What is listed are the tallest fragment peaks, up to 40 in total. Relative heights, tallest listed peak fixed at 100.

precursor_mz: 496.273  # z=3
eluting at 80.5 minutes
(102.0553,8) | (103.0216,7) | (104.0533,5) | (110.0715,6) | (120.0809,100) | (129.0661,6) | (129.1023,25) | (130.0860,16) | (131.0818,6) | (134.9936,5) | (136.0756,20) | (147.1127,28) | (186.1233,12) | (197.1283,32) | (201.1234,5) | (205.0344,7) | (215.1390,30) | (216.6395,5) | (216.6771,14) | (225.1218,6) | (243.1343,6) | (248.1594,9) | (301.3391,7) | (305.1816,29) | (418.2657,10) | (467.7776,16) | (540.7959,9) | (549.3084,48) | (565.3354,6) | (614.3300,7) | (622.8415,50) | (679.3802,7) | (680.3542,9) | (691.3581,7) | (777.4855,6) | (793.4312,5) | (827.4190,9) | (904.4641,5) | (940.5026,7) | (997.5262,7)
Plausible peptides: {"ELFYRVNFIGTK": 0.99}
Chemical formula: C71H107N17O18; Intensity explained: 74%; Bonds covered: 9 of 11; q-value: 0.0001; Protein match: Sterol-4-alpha-carboxylate 3-dehydrogenase, decarboxylating (Nsdhl, Q9R1J0); Protein's organism: Mus musculus
Peaks accounted for: 102.0553 a1; 120.0809 imm F; 129.1023 y1-H2O; 130.0860 y1-NH3; 136.0756 imm Y; 147.1127 y1; 201.1234 y4-NH3++; 215.1390 a2; 225.1218 b2-H2O; 243.1343 b2; 248.1594 y2; 305.1816 y3; 418.2657 y4; 467.7776 y8++; 540.7959 y9-NH3++; 549.3084 y9++; 565.3354 y5; 614.3300 y10-NH3++; 622.8415 y10++; 679.3802 y6; 691.3581 b5-H2O; 904.4641 b7-H2O

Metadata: Organism of origin: Mus musculus. The sample: strain: C57BL/10J; extract: SDS lysate, MED FASP LysC and trypsin digest. Peptides were produced with trypsin as the protease. The fragmentation method was HCD, and the measurements were made on Q Exactive HF.